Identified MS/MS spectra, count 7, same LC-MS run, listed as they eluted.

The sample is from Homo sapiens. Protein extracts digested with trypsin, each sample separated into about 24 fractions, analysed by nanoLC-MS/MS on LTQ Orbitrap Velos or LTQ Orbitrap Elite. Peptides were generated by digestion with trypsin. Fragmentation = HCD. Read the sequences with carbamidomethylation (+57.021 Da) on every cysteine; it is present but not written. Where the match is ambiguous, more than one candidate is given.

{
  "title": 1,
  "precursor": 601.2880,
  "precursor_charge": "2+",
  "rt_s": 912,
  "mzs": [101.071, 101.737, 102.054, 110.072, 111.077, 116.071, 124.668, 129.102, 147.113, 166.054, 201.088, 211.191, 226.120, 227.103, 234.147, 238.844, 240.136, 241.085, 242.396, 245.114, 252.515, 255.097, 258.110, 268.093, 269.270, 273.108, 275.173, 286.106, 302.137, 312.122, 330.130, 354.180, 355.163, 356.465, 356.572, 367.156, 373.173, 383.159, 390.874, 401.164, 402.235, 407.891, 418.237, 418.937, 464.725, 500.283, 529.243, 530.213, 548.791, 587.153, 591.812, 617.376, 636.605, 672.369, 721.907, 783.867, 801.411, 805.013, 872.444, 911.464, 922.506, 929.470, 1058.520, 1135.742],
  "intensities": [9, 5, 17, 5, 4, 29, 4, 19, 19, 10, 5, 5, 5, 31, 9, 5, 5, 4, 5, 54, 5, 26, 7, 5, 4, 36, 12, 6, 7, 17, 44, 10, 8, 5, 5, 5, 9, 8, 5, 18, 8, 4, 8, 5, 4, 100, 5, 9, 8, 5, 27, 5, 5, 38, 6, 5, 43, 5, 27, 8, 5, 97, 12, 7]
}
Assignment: [Acetyl]-TEGAEATPGAQK, probability 99%
Mods: acetylation on the N-terminus | Calculated mass: 1200.5622 Da | Explained intensity: 73% | Source protein: Gamma-interferon-inducible protein 16 (IFI16, Q16666)
Assignments: 101.071 -> imm Q, 102.054 -> imm E, 116.071 -> a1, 129.102 -> y1-18, 147.113 -> y1, 201.088 -> int AE, 226.120 -> int PGA, 245.114 -> a2, 255.097 -> b2-18, 258.110 -> int EGA, 273.108 -> b2, 275.173 -> y2, 302.137 -> a3, 312.122 -> b3-18, 330.130 -> b3, 354.180 -> int PGAQ, 373.173 -> a4, 383.159 -> b4-18, 401.164 -> b4, 500.283 -> y5, 530.213 -> b5, 672.369 -> y7, 801.411 -> y8, 872.444 -> y9, 911.464 -> y10-18, 929.470 -> y10, 1058.520 -> y11

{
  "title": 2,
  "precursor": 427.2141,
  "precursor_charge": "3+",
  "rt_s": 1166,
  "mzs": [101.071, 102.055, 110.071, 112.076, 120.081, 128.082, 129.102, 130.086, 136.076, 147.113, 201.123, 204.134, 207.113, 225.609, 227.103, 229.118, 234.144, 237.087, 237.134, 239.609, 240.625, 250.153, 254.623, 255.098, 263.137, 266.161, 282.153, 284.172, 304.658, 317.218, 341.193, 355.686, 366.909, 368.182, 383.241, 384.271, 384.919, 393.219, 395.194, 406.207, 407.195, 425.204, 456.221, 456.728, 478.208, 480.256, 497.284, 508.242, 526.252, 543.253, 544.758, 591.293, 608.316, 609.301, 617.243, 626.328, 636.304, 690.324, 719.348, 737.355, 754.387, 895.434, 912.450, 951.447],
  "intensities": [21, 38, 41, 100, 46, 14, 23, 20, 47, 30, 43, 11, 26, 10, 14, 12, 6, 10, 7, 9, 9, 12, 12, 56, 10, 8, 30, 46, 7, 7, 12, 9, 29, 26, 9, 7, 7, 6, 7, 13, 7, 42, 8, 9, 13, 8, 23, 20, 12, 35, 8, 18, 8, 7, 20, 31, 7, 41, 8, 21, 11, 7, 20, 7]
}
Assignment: [Acetyl]-PDLGTQENVHK, probability 99%
Mods: acetylation on the N-terminus | Calculated mass: 1278.6204 Da | Explained intensity: 60% | Source protein: Phosphatidylinositol transfer protein alpha isoform (PITPNA, Q00169)
Assignments: 101.071 -> imm Q, 102.055 -> imm E, 110.071 -> imm H, 112.076 -> a1, 129.102 -> y1-18, 130.086 -> y1-17, 147.113 -> y1, 201.123 -> int DL-28, 227.103 -> a2, 229.118 -> int DL, 237.087 -> b2-18, 237.134 -> int VH, 255.098 -> b2, 266.161 -> y2-18, 284.172 -> y2, 304.658 -> y5-18^2, 368.182 -> b3, 383.241 -> y3, 407.195 -> b4-18, 425.204 -> b4, 456.728 -> y8^2, 480.256 -> y4-17, 497.284 -> y4, 508.242 -> b5-18, 526.252 -> b5, 608.316 -> y5-18, 609.301 -> y5-17, 626.328 -> y5, 636.304 -> b6-18, 737.355 -> y6-17, 754.387 -> y6, 895.434 -> y8-17, 912.450 -> y8

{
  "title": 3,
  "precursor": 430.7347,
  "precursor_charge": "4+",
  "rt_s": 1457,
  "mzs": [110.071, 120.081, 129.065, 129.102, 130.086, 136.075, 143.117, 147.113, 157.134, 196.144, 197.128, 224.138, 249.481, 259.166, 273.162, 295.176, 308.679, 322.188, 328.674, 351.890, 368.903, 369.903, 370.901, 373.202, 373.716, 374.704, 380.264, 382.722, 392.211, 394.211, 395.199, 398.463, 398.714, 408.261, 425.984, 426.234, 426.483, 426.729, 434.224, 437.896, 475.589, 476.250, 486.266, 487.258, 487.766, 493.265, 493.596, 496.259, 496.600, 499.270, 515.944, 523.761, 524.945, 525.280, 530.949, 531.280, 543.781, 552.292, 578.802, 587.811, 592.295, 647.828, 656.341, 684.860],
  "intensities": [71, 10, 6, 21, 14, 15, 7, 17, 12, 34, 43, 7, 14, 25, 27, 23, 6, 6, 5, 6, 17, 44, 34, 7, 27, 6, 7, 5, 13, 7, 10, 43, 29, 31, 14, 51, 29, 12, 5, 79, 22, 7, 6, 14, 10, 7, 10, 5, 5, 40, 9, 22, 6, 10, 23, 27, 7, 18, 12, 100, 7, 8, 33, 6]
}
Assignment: [Gln->pyro-Glu]-QIALHAELDRRASEK, probability 99%
Mods: cyclisation to pyroglutamate on the N-terminus | Calculated mass: 1718.9064 Da | Explained intensity: 51% | Source protein: DCC-interacting protein 13-alpha (APPL1, Q9UKG1)
Assignments: 110.071 -> imm H, 129.102 -> y1-18, 130.086 -> y1-17, 147.113 -> y1, 197.128 -> a2, 249.481 -> y6^3, 322.188 -> int ALH, 373.716 -> y6^2, 374.704 -> y13^4, 392.211 -> y10^3, 426.234 -> precursor-18^4, 426.483 -> precursor-18^4 13C, 434.224 -> y4, 437.896 -> y11^3, 475.589 -> y12^3, 487.766 -> y8^2, 499.270 -> y13^3, 543.781 -> y9-17^2, 552.292 -> y9^2, 578.802 -> y10-18^2, 587.811 -> y10^2, 647.828 -> y11-17^2, 656.341 -> y11^2

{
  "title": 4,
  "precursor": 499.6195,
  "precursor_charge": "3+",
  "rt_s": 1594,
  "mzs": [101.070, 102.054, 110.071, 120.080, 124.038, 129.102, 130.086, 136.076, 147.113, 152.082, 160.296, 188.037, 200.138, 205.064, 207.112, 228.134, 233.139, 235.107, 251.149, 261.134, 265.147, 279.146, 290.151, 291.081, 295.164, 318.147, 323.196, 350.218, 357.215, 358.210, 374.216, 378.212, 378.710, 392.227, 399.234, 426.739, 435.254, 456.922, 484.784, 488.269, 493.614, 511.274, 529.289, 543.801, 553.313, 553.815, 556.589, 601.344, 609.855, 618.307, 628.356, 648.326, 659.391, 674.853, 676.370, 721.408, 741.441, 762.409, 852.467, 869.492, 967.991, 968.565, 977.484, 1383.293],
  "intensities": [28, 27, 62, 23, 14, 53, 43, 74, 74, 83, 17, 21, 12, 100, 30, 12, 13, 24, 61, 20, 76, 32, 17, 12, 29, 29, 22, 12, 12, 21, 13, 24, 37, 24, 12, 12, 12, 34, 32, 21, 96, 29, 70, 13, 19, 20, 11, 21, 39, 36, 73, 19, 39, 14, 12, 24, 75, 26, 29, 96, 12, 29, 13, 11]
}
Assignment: [Acetyl]-HVLHVQLNRPNK, probability 99%
Mods: acetylation on the N-terminus | Calculated mass: 1495.8372 Da | Explained intensity: 64% | Source protein: Delta(3,5)-Delta(2,4)-dienoyl-CoA isomerase, mitochondrial (ECH1, Q13011)
Assignments: 101.070 -> imm Q, 110.071 -> imm H, 129.102 -> y1-18, 130.086 -> y1-17, 147.113 -> y1, 152.082 -> a1, 200.138 -> int VQ-28, 228.134 -> int VQ, 251.149 -> a2, 261.134 -> b2-18, 265.147 -> b4^2, 279.146 -> b2, 350.218 -> int VLH, 358.210 -> y3, 374.216 -> b3-18, 378.710 -> b6^2, 392.227 -> b3, 426.739 -> b7-17^2, 435.254 -> b7^2, 484.784 -> y8^2, 493.614 -> precursor-18^3, 511.274 -> b4-18, 529.289 -> b4, 553.313 -> y9^2, 553.815 -> y9^2 13C, 601.344 -> y10-17^2, 609.855 -> y10^2, 628.356 -> b5, 659.391 -> y11^2, 741.441 -> y6, 852.467 -> b7-17, 869.492 -> b7, 968.565 -> y8

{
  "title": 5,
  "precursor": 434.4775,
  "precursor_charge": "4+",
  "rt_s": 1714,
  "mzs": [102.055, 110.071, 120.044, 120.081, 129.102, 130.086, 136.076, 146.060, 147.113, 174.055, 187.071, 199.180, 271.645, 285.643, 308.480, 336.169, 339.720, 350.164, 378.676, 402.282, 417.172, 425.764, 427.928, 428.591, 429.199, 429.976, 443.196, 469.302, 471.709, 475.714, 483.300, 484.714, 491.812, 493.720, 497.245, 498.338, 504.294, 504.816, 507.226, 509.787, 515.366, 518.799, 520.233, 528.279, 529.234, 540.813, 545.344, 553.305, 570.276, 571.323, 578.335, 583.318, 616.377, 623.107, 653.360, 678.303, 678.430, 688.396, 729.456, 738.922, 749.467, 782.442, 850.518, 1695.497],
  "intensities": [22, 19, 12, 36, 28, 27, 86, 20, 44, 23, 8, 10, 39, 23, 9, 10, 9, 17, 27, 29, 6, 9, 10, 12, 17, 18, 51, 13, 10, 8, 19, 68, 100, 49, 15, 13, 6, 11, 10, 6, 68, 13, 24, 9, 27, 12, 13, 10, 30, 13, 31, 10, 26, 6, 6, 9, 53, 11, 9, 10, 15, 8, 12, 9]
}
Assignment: [Acetyl]-FRSHEGETAYIRVK, probability 99%
Mods: acetylation on the N-terminus | Calculated mass: 1733.8849 Da | Explained intensity: 62% | Source protein: Serine/arginine-rich splicing factor 1 (SRSF1, Q07955)
Assignments: 102.055 -> imm E, 110.071 -> imm H, 120.081 -> imm F, 129.102 -> y1-18, 130.086 -> y1-17, 136.076 -> imm Y, 147.113 -> y1, 187.071 -> int EG, 285.643 -> b4^2, 339.720 -> y5^2, 350.164 -> b5^2, 378.676 -> b6^2, 402.282 -> y3, 425.764 -> y7^2, 429.976 -> precursor-18^4, 443.196 -> b7^2, 484.714 -> b8-18^2, 493.720 -> b8^2, 497.245 -> b12^3, 498.338 -> y4-17, 504.294 -> int AYIR, 509.787 -> y9-18^2, 515.366 -> y4, 518.799 -> y9^2, 520.233 -> b9-18^2, 529.234 -> b9^2, 570.276 -> b4, 583.318 -> y10^2, 678.430 -> y5, 749.467 -> y6, 850.518 -> y7

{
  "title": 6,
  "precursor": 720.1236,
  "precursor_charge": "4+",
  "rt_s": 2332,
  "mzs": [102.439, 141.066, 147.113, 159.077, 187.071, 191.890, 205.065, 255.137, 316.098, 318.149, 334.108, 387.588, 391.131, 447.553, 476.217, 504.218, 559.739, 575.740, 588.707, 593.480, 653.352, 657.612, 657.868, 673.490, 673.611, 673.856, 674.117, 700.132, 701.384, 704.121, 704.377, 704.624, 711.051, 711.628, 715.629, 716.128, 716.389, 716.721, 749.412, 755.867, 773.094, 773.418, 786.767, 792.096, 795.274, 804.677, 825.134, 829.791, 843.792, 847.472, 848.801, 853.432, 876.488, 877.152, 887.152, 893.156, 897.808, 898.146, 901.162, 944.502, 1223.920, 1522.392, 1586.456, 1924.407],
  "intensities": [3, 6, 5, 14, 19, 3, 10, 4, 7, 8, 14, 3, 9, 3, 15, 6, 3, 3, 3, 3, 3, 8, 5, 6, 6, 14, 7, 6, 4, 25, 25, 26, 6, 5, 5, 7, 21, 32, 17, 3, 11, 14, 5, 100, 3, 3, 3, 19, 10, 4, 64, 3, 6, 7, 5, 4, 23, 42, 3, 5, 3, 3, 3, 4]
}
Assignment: GEM[Oxidation]GLGAVPGRQAAFREGLEQAVRYAK, probability 90%
Mods: oxidation on M3 | Calculated mass: 2876.4715 Da | Explained intensity: 64% | Source protein: Putative hydroxypyruvate isomerase (HYI, Q5T013)
Assignments: 147.113 -> y1, 159.077 -> a2, 187.071 -> b2, 205.065 -> int M[Oxidation]G, 316.098 -> b3-18, 318.149 -> int M[Oxidation]GL, 334.108 -> b3, 391.131 -> b4, 476.217 -> a5, 504.218 -> b5, 673.611 -> y25^4, 673.856 -> y25^4 13C, 701.384 -> y12-18^2, 715.629 -> precursor-18^4, 716.389 -> y19^3, 716.721 -> y19^3 13C, 749.412 -> y20^3, 773.094 -> y21^3, 792.096 -> y22^3, 829.791 -> y23^3, 848.801 -> y24^3, 897.808 -> y25^3, 898.146 -> y25^3 13C

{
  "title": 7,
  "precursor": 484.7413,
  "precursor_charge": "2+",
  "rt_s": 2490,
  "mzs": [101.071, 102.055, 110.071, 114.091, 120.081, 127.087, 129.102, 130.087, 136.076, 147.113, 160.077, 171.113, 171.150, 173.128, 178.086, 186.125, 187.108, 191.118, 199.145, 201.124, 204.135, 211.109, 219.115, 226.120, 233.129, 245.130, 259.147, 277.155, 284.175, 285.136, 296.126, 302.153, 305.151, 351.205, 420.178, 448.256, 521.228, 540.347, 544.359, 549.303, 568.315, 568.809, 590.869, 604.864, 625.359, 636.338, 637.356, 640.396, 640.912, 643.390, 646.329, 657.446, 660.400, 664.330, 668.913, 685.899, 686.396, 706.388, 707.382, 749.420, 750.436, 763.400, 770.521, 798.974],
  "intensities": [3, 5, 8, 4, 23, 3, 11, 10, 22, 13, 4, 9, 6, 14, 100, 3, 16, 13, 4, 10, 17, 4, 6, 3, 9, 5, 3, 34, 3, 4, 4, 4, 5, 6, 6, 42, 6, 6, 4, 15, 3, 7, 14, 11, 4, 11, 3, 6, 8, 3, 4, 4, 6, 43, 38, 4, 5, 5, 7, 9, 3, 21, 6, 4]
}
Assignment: [Acetyl]-YVDTPFGK, probability 99%
Mods: acetylation on the N-terminus | Calculated mass: 967.4651 Da | Explained intensity: 58% | Source protein: S-methyl-5'-thioadenosine phosphorylase (MTAP, Q13126)
Assignments: 120.081 -> imm F, 129.102 -> y1-18, 130.087 -> y1-17, 136.076 -> imm Y, 147.113 -> y1, 178.086 -> a1, 186.125 -> y2-18, 187.108 -> y2-17, 204.135 -> y2, 245.130 -> int PF, 277.155 -> a2, 302.153 -> int PFG, 305.151 -> b2, 351.205 -> y3, 420.178 -> b3, 448.256 -> y4, 521.228 -> b4, 549.303 -> y5, 646.329 -> y6-18, 664.330 -> y6, 763.400 -> y7